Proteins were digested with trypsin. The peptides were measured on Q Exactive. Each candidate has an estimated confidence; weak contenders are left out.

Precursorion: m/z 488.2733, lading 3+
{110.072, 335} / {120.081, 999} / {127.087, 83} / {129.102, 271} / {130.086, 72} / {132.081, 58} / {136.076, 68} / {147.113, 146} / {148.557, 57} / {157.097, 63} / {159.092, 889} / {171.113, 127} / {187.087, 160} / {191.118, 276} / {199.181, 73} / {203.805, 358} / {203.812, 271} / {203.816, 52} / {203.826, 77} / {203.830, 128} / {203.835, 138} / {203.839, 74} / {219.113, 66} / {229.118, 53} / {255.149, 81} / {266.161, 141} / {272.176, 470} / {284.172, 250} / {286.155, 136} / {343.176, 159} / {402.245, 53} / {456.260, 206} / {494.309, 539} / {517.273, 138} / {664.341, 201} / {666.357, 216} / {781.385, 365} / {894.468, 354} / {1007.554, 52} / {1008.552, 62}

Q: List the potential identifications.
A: LGVWILDGDPLHK (confident, 99%)

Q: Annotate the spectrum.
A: 147.113 y1 | 284.172 y2 | 494.309 y4 | 666.357 y6 | 781.385 y7 | 894.468 y8 | 1007.554 y9 | 171.113 b2 | 456.260 b4 | 129.102 y1-H2O | 130.086 y1-NH3 | 266.161 y2-H2O | 157.097 internal GV | 229.118 internal LD | 286.155 internal VW | 343.176 internal GVW | 110.072 immonium H | 159.092 immonium W | 1008.552 y9 M+1

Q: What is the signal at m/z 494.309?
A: m/z 494.309 corresponds to y4, i.e. the last 4 residues (PLHK), charge 1+.

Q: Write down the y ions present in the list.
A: y1, y2, y4, y6, y7, y8 and y9.

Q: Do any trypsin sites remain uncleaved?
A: No missed sites.

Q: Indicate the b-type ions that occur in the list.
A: b2 and b4.